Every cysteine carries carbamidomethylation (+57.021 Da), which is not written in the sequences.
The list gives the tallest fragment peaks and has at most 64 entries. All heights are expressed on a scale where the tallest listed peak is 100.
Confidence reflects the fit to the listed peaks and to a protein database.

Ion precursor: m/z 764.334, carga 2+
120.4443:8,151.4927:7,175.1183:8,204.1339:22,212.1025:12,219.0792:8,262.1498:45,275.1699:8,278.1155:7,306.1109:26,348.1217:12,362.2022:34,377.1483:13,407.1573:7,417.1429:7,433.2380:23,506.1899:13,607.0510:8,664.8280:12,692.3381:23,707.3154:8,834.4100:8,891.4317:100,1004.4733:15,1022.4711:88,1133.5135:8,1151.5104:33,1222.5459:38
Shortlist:
#1 ASM[Oxidation]AEMGAACVASAGK [confident, 99%]
PTMs: oxidation on M3
Intensity explained: 77%
Backbone bonds with an ion: 10 of 15
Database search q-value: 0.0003
Neutral mass: 1526.653 Da
Order taken from the database: A1-M3, C10-V11, G15-K16
Peak assignments: y2 204.1339 | internal M[Oxidation]A 219.0792 | y3 275.1699 | a3 278.1155 | b3 306.1109 | internal M[Oxidation]AE 348.1217 | y4 362.2022 | b4 377.1483 | y5 433.2380 | b5 506.1899 | y7 692.3381 | y9 834.4100 | y10 891.4317 | y11 1022.4711 | y12-H2O 1133.5135 | y12 1151.5104 | y13 1222.5459

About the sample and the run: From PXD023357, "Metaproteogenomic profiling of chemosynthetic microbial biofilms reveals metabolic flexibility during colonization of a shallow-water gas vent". Experimental condition: organism: microbial mat metagenome (Epsilon- and Gammaproteobacteria); material: filamentous microbial biofilm; setting: shallow-water marine gas vent, about 3 m depth; extract: total protein, Laemmli buffer and urea, in-gel trypsin digest; method: label-free nanoLC-MS/MS, C18, Q Exactive HF, data-dependent acquisition. Protease: trypsin.